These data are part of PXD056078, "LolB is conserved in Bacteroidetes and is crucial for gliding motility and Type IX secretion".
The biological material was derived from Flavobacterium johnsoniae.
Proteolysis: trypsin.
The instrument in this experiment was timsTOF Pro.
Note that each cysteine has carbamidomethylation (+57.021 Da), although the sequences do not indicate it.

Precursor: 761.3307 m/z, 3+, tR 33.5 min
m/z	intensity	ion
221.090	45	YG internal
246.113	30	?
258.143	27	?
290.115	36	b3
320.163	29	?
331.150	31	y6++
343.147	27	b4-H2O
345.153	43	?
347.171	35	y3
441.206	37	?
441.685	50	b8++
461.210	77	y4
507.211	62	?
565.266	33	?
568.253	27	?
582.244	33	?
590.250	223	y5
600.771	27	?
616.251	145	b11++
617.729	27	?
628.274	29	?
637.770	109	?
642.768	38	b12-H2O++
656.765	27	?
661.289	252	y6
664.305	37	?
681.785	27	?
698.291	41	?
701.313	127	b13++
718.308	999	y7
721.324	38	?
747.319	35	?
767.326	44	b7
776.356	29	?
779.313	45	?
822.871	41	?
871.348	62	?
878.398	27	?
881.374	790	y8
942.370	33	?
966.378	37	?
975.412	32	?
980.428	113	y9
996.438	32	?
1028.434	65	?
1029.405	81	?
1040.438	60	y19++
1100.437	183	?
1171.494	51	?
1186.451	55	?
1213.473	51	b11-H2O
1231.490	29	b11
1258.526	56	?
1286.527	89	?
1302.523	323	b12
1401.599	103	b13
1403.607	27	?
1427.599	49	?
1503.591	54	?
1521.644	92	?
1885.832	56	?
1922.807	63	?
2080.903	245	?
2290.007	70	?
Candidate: AMSAYDKDFSDAVYGAENDGR
Est. probability: 99%
Modifications: none
Molecular formula: C96H140N26O37S
Share of listed intensity explained: 61%
Bonds covered: 12 of 20
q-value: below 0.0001
Protein: Nicotinate-nucleotide adenylyltransferase (SAMN05444388_105187, A0A1M5P0B1)
Protein's organism: Flavobacterium johnsoniae
Order not shown by the fragments: A1-M2, A4-K7, F9-D11, D19-R21